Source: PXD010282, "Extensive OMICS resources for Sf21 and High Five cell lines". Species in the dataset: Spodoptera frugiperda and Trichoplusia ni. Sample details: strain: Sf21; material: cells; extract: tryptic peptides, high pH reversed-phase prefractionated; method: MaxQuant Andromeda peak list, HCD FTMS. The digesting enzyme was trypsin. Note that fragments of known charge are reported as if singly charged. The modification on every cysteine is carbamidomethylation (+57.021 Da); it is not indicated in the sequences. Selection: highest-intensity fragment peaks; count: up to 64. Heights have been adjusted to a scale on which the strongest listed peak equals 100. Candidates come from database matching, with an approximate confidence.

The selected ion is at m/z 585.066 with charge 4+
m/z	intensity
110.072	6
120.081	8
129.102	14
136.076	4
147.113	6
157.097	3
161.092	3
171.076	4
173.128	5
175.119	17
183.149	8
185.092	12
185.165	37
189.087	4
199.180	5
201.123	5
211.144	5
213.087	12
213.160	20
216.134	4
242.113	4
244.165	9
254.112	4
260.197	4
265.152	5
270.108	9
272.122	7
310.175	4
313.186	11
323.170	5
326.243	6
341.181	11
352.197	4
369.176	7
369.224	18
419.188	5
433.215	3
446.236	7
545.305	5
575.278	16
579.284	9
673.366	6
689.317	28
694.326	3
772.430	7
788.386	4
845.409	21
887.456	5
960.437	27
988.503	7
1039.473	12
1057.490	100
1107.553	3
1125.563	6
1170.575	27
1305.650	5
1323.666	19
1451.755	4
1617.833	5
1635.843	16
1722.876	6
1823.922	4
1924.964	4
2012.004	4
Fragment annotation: 110.072: immonium H; 175.119: y1; 185.165: a2; 213.160: b2; 254.112: SPS-H2O internal; 272.122: SPS internal; 313.186: PSK internal; 326.243: b3; 446.236: y4; 545.305: y5; 673.366: y6; 772.430: y7; 887.456: y8; 988.503: y9; 1107.553: y10-H2O; 1125.563: y10; 1305.650: y12-H2O; 1323.666: y12; 1451.755: y13; 1617.833: y15-H2O; 1635.843: y15; 1722.876: y16; 1823.922: y17; 1924.964: y18; 2012.004: y19
Candidate sequences:
1. VLLSTTSPSKPTHTDVQVSSPR [very strong, 99%]
PTMs: none
Calculated mass: 2336.2336 Da
Protein's organism: Spodoptera frugiperda